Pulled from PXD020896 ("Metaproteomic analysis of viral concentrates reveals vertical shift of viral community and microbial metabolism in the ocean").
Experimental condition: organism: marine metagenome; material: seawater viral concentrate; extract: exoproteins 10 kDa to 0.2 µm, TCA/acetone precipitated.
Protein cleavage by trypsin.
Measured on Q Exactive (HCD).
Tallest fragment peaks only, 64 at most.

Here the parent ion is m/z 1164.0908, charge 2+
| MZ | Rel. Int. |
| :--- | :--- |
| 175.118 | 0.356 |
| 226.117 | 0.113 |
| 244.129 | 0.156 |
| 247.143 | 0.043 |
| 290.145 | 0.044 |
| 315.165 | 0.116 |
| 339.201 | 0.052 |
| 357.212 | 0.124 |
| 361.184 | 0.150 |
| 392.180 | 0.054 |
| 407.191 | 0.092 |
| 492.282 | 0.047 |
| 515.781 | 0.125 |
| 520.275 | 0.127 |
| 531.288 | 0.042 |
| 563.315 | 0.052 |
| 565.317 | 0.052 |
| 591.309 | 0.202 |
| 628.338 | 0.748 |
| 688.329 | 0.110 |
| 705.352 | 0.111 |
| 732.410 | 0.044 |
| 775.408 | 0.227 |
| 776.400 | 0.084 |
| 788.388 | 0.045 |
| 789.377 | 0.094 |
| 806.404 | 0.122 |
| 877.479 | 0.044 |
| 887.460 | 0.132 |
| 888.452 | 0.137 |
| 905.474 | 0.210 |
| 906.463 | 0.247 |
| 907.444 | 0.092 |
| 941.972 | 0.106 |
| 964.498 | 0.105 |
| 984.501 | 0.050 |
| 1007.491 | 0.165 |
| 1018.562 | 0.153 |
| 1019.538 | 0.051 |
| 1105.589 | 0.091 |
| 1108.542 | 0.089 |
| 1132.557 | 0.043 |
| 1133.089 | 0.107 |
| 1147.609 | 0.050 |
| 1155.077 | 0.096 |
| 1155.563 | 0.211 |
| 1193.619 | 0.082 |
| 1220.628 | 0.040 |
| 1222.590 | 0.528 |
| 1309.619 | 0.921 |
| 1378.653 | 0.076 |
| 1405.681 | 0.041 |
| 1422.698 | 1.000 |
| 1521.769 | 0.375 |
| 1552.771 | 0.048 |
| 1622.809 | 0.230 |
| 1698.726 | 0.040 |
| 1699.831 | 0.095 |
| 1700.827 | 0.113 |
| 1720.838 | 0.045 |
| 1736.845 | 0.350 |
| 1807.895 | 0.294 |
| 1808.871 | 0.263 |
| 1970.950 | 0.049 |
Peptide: KDLYGN[+0.9840]IVLSGGTTMFPGIADR via the M+1 peak [0.90]
Mods: deamidation on N6; Calculated monoisotopic mass: 2325.1675 Da; Cleavages seen: 15 of 21; Stretches of unproven order: K1-D2, G5-I7, T14-M15, G18-I19
Fragment matches: 175.118 -> y_1 +R, 290.145 -> y_2 +D, 361.184 -> y_3 +A, 531.288 -> y_5 +GI, 628.338 -> y_6 +P, 775.408 -> y_7 +F, 1007.491 -> y_9 +TM, 1108.542 -> y_10 +T, 1222.590 -> y_12 +GG, 1309.619 -> y_13 +S, 1422.698 -> y_14 +L, 1521.769 -> y_15 +V, 244.129 -> b_2 +KD, 357.212 -> b_3 +L, 520.275 -> b_4 +Y, 1405.681 -> y_14-NH3, 226.117 -> b_2-H2O, 339.201 -> b_3-H2O, 788.388 -> b_7-NH3, 492.282 -> a_4, 1155.077 -> precursor-NH3++, 315.165 -> int. LSGG, 392.180 -> int. DLY